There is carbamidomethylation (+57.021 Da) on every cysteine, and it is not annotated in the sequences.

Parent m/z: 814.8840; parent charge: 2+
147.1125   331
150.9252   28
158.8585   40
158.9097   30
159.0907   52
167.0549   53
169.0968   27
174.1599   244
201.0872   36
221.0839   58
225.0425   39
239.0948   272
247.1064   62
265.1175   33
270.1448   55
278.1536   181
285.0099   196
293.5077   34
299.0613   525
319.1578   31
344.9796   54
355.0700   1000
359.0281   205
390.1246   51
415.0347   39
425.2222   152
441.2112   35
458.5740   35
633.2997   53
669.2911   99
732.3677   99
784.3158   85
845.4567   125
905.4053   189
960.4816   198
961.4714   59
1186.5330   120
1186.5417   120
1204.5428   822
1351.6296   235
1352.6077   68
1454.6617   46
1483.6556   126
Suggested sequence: AEREFVIDEDFMK, 0.99
Molecular formula: C72H109N17O24S | Mass error: -1.1 ppm | Matched intensity: 40% | Backbone bonds with an ion: 8 of 12 | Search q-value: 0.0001 | Taxon: Caenorhabditis elegans | Precursor neutral mass: 1627.753 Da | Order taken from the database: A1-E2, R3-F5, E9-D10
Matched peaks: 147.1125 = y1, 201.0872 = b2, 278.1536 = y2, 425.2222 = y3, 633.2997 = b5, 669.2911 = y5, 732.3677 = b6, 784.3158 = y6, 845.4567 = b7, 960.4816 = b8, 1186.5417 = b10-H2O, 1204.5428 = b10, 1351.6296 = b11

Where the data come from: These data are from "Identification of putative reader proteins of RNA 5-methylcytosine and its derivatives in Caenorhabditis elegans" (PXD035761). The sample was prepared from Caenorhabditis elegans. Recorded for this sample: material: whole worm lysate, RNA bait pulldown; time: gravid adult; medium: NGM plates with E. coli HB101. Digestion enzyme: trypsin. The mass spectrometer used for acquisition was Q Exactive. Fragments with a clear isotope pattern were recalculated as singly charged ions.